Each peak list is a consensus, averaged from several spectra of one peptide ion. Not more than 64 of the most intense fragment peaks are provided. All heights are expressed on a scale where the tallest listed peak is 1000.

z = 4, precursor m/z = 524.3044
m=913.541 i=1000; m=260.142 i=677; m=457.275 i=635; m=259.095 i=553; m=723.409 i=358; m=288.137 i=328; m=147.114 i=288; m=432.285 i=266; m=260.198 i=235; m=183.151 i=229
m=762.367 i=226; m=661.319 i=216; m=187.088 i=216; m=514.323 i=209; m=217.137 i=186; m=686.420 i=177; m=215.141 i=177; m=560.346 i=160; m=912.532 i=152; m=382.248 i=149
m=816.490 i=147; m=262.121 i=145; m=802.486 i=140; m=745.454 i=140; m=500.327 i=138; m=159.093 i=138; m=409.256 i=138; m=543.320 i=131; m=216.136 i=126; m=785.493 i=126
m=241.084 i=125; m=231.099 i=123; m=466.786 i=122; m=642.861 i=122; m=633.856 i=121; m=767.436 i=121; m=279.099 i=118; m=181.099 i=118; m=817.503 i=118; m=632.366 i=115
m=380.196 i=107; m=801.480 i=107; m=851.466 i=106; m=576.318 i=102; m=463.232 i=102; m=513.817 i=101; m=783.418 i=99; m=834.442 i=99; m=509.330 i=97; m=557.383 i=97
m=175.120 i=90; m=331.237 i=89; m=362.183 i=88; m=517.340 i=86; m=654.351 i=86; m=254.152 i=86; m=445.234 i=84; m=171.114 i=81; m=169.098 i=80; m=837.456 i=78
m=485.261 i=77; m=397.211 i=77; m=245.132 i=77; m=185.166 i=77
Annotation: 147.11 y1; 215.14 a2; 260.20 y2; 331.24 y3; 362.18 b3-H2O; 380.20 b3; 409.26 b7-H2O²⁺; 432.29 y4; 463.23 b4-H2O; 466.79 b8²⁺; 514.32 b9-H2O²⁺; 543.32 y5-NH3; 560.35 y5; 576.32 b5-H2O; 723.41 y6; 817.50 b7-H2O; 834.44 y7-NH3; 851.47 y7
Candidates, best first:
1. ELHTIKLPLPTQYQTAIK, probability 99%
Formula: C97H160N24O27
Share of listed intensity explained: 26%
Protein: RNA polymerase-associated protein RapA (rapA, P60240)
Protein positions: 432-449

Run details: Sample origin: Escherichia coli. MS/MS fragmentation: HCD.